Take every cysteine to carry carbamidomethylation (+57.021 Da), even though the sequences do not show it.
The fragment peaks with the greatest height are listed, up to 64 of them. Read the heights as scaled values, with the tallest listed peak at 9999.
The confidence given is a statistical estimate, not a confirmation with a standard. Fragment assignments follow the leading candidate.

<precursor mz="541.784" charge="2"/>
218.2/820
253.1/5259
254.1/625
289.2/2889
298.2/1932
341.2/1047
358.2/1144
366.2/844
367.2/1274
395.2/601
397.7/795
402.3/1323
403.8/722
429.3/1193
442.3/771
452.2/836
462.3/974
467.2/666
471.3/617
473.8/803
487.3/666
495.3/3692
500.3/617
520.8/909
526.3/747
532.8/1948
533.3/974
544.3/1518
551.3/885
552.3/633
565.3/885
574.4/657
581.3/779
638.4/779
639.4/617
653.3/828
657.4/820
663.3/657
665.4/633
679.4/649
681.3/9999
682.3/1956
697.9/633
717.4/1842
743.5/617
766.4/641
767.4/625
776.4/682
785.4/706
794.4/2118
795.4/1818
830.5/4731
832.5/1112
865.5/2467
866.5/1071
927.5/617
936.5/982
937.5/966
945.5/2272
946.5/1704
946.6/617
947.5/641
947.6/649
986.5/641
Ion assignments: 218.2 -> y2 | 289.2 -> y3 | 402.3 -> y4 | 717.4 -> y6 | 830.5 -> y7 | 945.5 -> y8 | 253.1 -> b2 | 366.2 -> b3 | 495.3 -> b4 | 681.3 -> b5 | 341.2 -> b5^2+ | 794.4 -> b6 | 865.5 -> b7 | 936.5 -> b8 | 927.5 -> y8-H2O | 663.3 -> b5-H2O | 776.4 -> b6-H2O | 653.3 -> a5 | 766.4 -> a6 | 532.8 -> parent-H2O^2+ | 682.3 -> b5 13C | 866.5 -> b7 13C | 946.5 -> y8 13C
Candidate: HDLEWIAAK
Match confidence: 99%
Monoisotopic mass: 1081.5556 Da
Backbone bonds with an ion: 8 of 8
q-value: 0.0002
Protein: Alpha-mannosidase (AMS1, P22855)
Position in protein: 589-597
Taxon: Saccharomyces cerevisiae
Observed mass: 1081.553 Da
Termini: one end was not made by the enzyme
Residues the ladder does not order: none

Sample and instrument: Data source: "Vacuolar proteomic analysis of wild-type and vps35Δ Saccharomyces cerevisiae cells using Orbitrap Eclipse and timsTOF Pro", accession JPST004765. This sample is of Saccharomyces cerevisiae origin. The peptides come from proteins digested with trypsin. MS2 resolution: low (0.5 m/z tolerance).